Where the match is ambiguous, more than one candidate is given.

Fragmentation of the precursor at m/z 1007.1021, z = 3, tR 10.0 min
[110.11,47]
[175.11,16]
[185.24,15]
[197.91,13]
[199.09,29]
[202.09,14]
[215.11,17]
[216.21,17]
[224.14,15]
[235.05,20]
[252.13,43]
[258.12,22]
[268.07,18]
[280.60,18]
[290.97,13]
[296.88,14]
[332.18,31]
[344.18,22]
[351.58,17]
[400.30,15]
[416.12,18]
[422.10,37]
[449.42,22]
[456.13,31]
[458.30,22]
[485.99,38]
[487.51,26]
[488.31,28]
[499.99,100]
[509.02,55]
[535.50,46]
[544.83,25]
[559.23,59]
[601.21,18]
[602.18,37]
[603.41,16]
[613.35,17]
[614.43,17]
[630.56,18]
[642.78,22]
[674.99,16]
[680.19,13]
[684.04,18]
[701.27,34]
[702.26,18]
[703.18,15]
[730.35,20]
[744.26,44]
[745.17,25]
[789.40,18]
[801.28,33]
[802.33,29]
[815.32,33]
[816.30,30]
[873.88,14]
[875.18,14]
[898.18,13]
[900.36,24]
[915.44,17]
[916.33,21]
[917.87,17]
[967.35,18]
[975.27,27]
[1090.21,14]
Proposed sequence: HNSFDTVNTALVEDSEGLDC[+57.0215]AGQHC[+57.0215]SR 0.99
Modified residues: carbamidomethylation on C20 and carbamidomethylation on C25
Elemental formula: C121H187N39O48S2
Theoretical neutral mass: 3018.2832 Da
Error: +0.4 ppm
Explained intensity: 41%
Measured neutral mass: 3018.284 Da
Order taken from the database: H1-N2, S3-D5, L11-G17, C25-S26
Peak identities:
y1	175.11
y3	422.10
y4	559.23
y5^2	344.18
y6	744.26
y7	815.32
y8	975.27
y8^2	488.31
y9	1090.21
y10^2	602.18
y17^2	967.35
b2	252.13
b5	601.21
b6^2	351.58
b7	801.28
b8	915.44
b8^2	458.30
b9^2	509.02
b2-17	235.05
a2	224.14
Imm-H	110.11
y6 13C	745.17

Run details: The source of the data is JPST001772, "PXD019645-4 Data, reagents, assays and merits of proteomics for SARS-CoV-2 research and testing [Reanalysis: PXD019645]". Peptides were generated by digestion with trypsin. Note that the instrument was Orbitrap Fusion Lumos. Fragment tolerance: 0.5 m/z.